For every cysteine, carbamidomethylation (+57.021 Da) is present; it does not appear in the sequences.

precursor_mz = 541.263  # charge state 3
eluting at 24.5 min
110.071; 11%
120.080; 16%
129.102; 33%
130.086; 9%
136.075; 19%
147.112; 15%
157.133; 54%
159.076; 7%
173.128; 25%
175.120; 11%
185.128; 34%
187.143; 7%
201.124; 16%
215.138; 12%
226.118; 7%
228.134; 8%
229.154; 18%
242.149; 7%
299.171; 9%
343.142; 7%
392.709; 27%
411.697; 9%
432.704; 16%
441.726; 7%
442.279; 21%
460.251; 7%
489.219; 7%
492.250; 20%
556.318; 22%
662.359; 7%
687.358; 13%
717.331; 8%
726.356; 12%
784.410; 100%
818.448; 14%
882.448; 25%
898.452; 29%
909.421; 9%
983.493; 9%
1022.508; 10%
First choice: DVHSLQPQLDCGPR, probability 0.55
Interpreted peaks:
- 110.071: immonium H
- 175.120: y1
- 489.219: y4
- 717.331: y6

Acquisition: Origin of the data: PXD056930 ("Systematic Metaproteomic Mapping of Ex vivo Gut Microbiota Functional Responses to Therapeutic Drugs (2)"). Conditions of this sample: organism: human gut metagenome; material: feces (ex vivo cultured gut microbiota). The proteins had been digested by trypsin. Data were collected with HCD fragmentation on Orbitrap Exploris 480.